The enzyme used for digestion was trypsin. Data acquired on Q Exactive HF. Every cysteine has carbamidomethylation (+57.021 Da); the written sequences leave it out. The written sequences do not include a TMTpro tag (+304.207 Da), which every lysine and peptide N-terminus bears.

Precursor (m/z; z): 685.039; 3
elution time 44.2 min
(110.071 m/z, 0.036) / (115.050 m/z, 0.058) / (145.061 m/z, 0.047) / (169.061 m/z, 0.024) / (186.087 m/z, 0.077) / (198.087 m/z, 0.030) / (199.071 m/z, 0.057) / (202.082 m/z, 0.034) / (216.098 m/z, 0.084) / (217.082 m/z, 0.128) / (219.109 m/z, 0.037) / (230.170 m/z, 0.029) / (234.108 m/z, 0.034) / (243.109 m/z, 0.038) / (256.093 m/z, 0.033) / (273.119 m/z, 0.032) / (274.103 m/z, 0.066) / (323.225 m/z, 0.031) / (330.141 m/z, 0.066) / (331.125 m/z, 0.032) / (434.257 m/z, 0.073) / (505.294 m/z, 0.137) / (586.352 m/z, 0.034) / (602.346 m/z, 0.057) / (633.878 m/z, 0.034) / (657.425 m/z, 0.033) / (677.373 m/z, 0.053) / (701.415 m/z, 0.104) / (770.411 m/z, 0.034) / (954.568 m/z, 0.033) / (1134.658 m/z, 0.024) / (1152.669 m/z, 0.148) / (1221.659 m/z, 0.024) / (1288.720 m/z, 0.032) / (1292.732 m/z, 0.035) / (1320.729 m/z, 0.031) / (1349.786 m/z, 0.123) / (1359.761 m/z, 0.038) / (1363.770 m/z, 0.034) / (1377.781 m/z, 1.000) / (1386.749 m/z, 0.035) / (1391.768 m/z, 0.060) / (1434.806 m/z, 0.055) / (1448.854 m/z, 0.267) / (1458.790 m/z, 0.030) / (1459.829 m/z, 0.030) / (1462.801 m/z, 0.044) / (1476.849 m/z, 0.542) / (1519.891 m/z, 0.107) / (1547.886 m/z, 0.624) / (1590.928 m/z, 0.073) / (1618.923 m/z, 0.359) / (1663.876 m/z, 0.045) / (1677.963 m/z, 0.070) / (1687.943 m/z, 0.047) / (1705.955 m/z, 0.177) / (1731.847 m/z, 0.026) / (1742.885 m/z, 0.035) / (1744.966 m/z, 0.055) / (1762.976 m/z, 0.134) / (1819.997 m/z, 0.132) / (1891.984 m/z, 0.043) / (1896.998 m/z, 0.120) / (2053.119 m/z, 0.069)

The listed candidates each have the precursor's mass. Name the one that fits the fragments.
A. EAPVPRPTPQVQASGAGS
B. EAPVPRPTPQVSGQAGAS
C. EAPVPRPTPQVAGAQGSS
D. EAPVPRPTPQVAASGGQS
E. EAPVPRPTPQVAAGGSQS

Best fit: D
b and y ions matched to peaks: 11 for A, 10 for B, 9 for C, 14 for D and 12 for E.

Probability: 0.99
Fragment annotation:
115.050	int. GG
145.061	int. SG
186.087	int. GQ
202.082	int. SGG
216.098	y2-H2O
217.082	y2-NH3
234.108	y2
243.109	int. GGQ
273.119	y3-H2O
274.103	y3-NH3
330.141	y4-H2O
331.125	y4-NH3
434.257	b1
505.294	b2
602.346	b3
677.373	int. PRPTPQ
701.415	b4
954.568	b6
1134.658	b8-H2O
1152.669	b8
1349.786	a10
1359.761	b10-H2O
1377.781	b10
1448.854	a11
1459.829	b11-NH3
1476.849	b11
1519.891	a12
1547.886	b12
1590.928	a13
1618.923	b13
1677.963	a14
1687.943	b14-H2O
1705.955	b14
1744.966	b15-H2O
1762.976	b15
1819.997	b16